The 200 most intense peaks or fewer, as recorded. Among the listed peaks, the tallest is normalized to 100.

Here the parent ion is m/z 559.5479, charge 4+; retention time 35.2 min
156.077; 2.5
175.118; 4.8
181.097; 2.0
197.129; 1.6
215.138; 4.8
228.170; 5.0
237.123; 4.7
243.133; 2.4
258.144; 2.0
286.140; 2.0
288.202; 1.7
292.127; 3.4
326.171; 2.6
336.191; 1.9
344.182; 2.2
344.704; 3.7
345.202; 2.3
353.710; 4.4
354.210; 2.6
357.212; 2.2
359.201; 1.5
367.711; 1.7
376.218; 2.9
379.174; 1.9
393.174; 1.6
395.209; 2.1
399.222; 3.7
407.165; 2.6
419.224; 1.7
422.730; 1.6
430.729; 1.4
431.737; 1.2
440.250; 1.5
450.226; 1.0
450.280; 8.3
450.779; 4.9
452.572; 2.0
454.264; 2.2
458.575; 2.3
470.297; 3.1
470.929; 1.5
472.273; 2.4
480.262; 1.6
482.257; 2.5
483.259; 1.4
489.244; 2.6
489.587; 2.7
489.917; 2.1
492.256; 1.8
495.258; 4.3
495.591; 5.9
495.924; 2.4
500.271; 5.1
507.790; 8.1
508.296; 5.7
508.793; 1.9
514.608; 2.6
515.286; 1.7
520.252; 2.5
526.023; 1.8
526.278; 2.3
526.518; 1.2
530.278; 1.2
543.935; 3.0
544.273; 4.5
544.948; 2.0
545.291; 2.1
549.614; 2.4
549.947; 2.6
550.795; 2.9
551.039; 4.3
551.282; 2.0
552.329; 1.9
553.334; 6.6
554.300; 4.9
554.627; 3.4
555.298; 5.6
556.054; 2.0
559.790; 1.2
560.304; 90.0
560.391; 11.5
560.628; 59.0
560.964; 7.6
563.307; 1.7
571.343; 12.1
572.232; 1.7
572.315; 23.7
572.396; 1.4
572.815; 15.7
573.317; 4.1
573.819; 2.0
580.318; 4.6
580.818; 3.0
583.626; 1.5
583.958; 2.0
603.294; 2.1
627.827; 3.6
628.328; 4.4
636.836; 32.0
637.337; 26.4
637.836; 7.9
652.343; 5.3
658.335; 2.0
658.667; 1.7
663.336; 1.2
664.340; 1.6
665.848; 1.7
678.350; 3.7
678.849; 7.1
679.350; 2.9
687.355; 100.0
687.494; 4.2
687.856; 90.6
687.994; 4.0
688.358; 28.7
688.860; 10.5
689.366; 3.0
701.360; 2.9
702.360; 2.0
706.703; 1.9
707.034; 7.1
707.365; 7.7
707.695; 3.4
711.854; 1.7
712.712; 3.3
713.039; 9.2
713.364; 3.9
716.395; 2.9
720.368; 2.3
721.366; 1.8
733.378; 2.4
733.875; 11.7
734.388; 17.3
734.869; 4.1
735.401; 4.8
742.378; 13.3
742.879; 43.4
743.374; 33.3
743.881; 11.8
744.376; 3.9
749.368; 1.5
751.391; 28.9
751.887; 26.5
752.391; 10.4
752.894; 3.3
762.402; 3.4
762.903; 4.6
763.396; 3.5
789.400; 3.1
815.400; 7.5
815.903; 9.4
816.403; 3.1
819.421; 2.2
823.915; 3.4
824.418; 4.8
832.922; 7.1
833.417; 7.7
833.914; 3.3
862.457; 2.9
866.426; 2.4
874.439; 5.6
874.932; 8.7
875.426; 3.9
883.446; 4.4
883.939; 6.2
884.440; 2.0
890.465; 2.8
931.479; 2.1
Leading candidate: VKELTYQTEEDRK(gg)NVLR
Estimated confidence: secure
Elemental formula: C95H159N29O33
Theoretical neutral mass: 2234.1655 Da
Intensity explained: 60%
Bond coverage: 13 of 16
Precursor neutral mass: 2234.162 Da
Labelled peaks: y1 = 175.118, int. LT-H2O = 197.129, int. LT = 215.138, b2 = 228.170, int. EL = 243.133, int. KE = 258.144, y2 = 288.202, int. YQ = 292.127, int. ELT-H2O = 326.171, int. ELT = 344.182, b3 = 357.212, b6^2 = 367.711, int. TYQ = 393.174, b7-H2O^2 = 422.730, b7^2 = 431.737, y6^2 = 450.280, y6^2 isotope = 450.779, y10^3 = 458.575, b4 = 470.297, int. KELT = 472.273, b8^2 = 482.257, y7^2 = 507.790, y7^2 isotope = 508.296, y7^2 2nd isotope = 508.793, b5-H2O = 553.334, precursor-NH3^4 = 555.298, y8-H2O^2 = 563.307, b5 = 571.343, y8^2 = 572.315, y8^2 isotope = 572.815, y8^2 2nd isotope = 573.317, y8^2 3rd isotope = 573.819, y9-H2O^2 = 627.827, y9-NH3^2 = 628.328, y9^2 = 636.836, y9^2 isotope = 637.337, y9^2 2nd isotope = 637.836, y10-H2O^2 = 678.350, y10-NH3^2 = 678.849, y10-NH3^2 isotope = 679.350, y10^2 = 687.355, y10^2 isotope = 687.856, y10^2 2nd isotope = 688.358, y10^2 3rd isotope = 688.860, y16^3 = 712.712, b6-H2O = 716.395, y11-H2O^2 = 742.378, y11-NH3^2 = 742.879, y11-NH3^2 isotope = 743.374, y11-NH3^2 2nd isotope = 743.881, y11-NH3^2 3rd isotope = 744.376, y11^2 = 751.391, y11^2 isotope = 751.887, y11^2 2nd isotope = 752.391, y11^2 3rd isotope = 752.894, y12-H2O^2 = 823.915, y12-NH3^2 = 824.418, y12^2 = 832.922, y12^2 isotope = 833.417, y12^2 2nd isotope = 833.914, b7 = 862.457, y13-H2O^2 = 874.439, y13-NH3^2 = 874.932, y13-NH3^2 isotope = 875.426, y13^2 = 883.446, y13^2 isotope = 883.939, y13^2 2nd isotope = 884.440, y14-NH3^2 = 931.479

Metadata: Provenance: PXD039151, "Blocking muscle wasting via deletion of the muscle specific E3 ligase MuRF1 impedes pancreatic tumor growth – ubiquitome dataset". Taxon: Mus musculus. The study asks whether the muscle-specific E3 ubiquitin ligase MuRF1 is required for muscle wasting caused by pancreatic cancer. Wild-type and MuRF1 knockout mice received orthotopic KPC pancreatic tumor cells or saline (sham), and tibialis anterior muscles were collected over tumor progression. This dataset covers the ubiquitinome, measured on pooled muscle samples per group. Sample details: material: tibialis anterior muscle (pooled); extract: diGly (K-ε-GG) ubiquitin remnant peptide enrichment. The proteins had been digested by trypsin. These are HCD spectra acquired on Orbitrap Fusion Lumos.